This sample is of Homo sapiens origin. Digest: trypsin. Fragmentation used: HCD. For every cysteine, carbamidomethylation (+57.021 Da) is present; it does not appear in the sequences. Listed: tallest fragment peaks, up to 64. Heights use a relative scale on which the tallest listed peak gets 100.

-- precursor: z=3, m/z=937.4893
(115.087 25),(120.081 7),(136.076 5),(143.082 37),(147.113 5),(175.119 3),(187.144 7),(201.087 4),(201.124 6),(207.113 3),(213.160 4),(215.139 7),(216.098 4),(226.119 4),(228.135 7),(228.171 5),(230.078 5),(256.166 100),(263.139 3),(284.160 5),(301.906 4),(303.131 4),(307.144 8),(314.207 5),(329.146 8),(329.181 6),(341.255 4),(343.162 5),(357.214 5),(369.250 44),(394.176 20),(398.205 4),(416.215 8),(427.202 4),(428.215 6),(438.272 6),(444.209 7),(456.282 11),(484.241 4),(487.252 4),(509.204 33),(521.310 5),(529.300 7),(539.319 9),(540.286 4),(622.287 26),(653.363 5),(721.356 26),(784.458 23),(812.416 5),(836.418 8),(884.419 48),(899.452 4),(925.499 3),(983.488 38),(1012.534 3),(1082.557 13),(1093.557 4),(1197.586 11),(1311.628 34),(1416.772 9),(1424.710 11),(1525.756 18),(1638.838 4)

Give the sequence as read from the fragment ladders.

The precursor appears at m/z 937.4893 with charge 3+; its neutral mass is 2809.446 Da.

The y ladder begins at 19.018 (water plus a proton) and is read from the C-terminus:
y1 147.113: +128.095 = K
y2 307.144: +160.031 = C(+57.02)
y3 394.176: +87.032 = S
y4 509.204: +115.028 = D
y5 622.287: +113.083 = L/I
y6 721.356: +99.069 = V
y7 884.419: +163.063 = Y
y8 983.488: +99.069 = V
y9 1082.557: +99.069 = V
y10 1197.586: +115.029 = D
y11 1311.628: +114.042 = N
y12 1424.710: +113.082 = L/I
y13 1525.756: +101.046 = T
y14 1638.838: +113.082 = L/I
The last y ion falls 1171.62 short of MH+, which corresponds to an unread stretch

Reading the b ions from the N-terminus, with a proton (1.007) as the start:
b(n) 143.082: +142.075 = maybe A + A
b(n) 256.166: +113.084 = L/I
b(n) 369.250: +113.084 = L/I
b(n) 456.282: +87.032 = S
b(n) 784.458: +328.176 = an unread stretch

b 784.458 plus y 1638.838 differs from the neutral mass plus two protons by 388.16 = an unread stretch

The steps fix [gap 142.075]LLS[gap 328.176][gap 388.16]LTLNDVVYVLDSCK, where a mass stands for residues that they leave open. Leu and Ile weigh the same, so both are written L.

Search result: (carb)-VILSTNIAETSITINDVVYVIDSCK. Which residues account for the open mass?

(carb)-V accounts for the 142.075 gap (calc. 142.074).
TNI accounts for the 328.176 gap (calc. 328.175).
AETS accounts for the 388.16 gap (calc. 388.159).
The whole peptide comes to 2809.442 Da, against 2809.446 measured.

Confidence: 99%
Peaks accounted for:
- 115.087: a1
- 136.076: Imm-Y
- 143.082: b1
- 147.113: y1
- 187.144: internal IT-28
- 201.087: internal AE
- 201.124: internal LS
- 213.160: internal VI
- 215.139: internal IT
- 216.098: internal TN
- 228.135: internal NI
- 228.171: a2
- 230.078: internal ND
- 256.166: b2
- 263.139: internal VY
- 303.131: y5-17^2
- 307.144: y2
- 314.207: internal ILS
- 329.146: internal NDV
- 329.181: internal TNI
- 341.255: a3
- 343.162: internal IND
- 369.250: b3
- 394.176: y3
- 416.215: internal LSTN
- 428.215: internal NIAE
- 438.272: b4-18
- 444.209: internal TIND
- 456.282: b4
- 509.204: y4
- 539.319: b5-18
- 622.287: y5
- 653.363: b6-18
- 721.356: y6
- 784.458: b7
- 884.419: y7
- 983.488: y8
- 1082.557: y9
- 1197.586: y10
- 1311.628: y11
- 1424.710: y12
- 1525.756: y13
- 1638.838: y14